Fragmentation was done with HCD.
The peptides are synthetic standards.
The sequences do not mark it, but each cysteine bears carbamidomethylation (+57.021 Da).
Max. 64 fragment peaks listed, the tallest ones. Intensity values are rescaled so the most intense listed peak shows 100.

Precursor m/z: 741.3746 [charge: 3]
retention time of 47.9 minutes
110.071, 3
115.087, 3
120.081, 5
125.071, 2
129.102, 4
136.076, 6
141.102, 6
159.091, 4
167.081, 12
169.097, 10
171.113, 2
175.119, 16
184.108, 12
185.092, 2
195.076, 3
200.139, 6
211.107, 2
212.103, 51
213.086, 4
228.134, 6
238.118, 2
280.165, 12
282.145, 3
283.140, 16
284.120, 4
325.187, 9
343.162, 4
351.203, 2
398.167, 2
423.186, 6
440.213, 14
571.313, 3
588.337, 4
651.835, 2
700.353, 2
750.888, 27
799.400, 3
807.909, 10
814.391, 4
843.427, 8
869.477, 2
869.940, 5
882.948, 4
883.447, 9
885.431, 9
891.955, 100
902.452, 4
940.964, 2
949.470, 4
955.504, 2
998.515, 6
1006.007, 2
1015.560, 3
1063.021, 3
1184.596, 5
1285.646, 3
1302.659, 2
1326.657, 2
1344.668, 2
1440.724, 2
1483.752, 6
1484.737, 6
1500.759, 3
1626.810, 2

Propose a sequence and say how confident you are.
- PNLDPANPTTWLANEAWRR, 99%

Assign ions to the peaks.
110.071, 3 [unknown]
115.087, 3 [unknown]
120.081, 5 [unknown]
125.071, 2 [unknown]
129.102, 4 [unknown]
136.076, 6 [unknown]
141.102, 6 [internal PA-CO]
159.091, 4 [imm. W]
167.081, 12 [unknown]
169.097, 10 [internal PA]
171.113, 2 [unknown]
175.119, 16 [y1]
184.108, 12 [a2]
185.092, 2 [internal DP-CO]
195.076, 3 [b2-NH3]
200.139, 6 [internal NL-CO]
211.107, 2 [unknown]
212.103, 51 [b2]
213.086, 4 [internal DP]
228.134, 6 [internal NL]
238.118, 2 [unknown]
280.165, 12 [unknown]
282.145, 3 [unknown]
283.140, 16 [internal PAN]
284.120, 4 [unknown]
325.187, 9 [b3]
343.162, 4 [internal NLD]
351.203, 2 [unknown]
398.167, 2 [internal DPAN]
423.186, 6 [b4-NH3]
440.213, 14 [b4]
571.313, 3 [y4-NH3]
588.337, 4 [y4]
651.835, 2 [y10²⁺]
700.353, 2 [y5-NH3]
750.888, 27 [y12²⁺]
799.400, 3 [y13-NH3²⁺]
807.909, 10 [y13²⁺]
814.391, 4 [y6-NH3]
843.427, 8 [y14²⁺]
869.477, 2 [unknown]
869.940, 5 [unknown]
882.948, 4 [y15-H2O²⁺]
883.447, 9 [y15-NH3²⁺]
885.431, 9 [y7-NH3]
891.955, 100 [y15²⁺]
902.452, 4 [y7]
940.964, 2 [y16-NH3²⁺]
949.470, 4 [y16²⁺]
955.504, 2 [unknown]
998.515, 6 [y8-NH3]
1006.007, 2 [y17²⁺]
1015.560, 3 [unknown]
1063.021, 3 [y18²⁺]
1184.596, 5 [y9-NH3]
1285.646, 3 [y10-NH3]
1302.659, 2 [y10]
1326.657, 2 [unknown]
1344.668, 2 [unknown]
1440.724, 2 [unknown]
1483.752, 6 [y12-NH3]
1484.737, 6 [unknown]
1500.759, 3 [y12]
1626.810, 2 [unknown]